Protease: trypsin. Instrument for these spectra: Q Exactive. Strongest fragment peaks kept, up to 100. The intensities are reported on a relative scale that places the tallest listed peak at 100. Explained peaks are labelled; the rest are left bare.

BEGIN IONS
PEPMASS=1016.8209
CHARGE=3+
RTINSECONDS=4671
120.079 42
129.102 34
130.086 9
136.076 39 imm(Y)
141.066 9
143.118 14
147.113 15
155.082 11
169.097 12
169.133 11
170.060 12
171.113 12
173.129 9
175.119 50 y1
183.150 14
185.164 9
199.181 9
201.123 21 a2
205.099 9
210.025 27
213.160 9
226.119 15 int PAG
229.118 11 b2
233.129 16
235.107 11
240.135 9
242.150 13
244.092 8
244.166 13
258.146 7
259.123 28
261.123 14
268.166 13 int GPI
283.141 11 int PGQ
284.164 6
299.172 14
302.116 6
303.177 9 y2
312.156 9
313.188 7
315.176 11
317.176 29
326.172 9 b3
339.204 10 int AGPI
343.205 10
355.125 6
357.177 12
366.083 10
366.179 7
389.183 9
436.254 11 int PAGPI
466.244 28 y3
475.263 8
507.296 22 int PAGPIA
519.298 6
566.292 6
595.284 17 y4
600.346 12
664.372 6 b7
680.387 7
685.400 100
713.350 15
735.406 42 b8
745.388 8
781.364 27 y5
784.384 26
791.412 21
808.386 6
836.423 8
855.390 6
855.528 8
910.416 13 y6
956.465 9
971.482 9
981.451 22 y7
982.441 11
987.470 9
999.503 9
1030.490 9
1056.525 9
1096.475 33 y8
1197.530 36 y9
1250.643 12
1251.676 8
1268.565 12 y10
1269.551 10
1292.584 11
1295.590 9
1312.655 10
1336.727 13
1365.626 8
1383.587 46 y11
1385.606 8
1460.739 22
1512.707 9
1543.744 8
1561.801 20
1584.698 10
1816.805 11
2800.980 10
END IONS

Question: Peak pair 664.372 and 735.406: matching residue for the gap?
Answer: The two peaks differ by 71.034; this matches alanine (A), residue mass 71.037.

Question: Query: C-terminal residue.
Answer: The residue is arginine (R).

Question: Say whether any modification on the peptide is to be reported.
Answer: Yes, as follows: oxidation on M15.

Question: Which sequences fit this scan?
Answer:
1. VEPAGPIAPGQTVTM[Oxidation]SIDATDAEWEYQR [95%]

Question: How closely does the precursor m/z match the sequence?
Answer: The calculated m/z comes out at 1016.8134, for an error of +7.4 ppm.

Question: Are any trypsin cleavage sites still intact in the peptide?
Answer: Count: 0.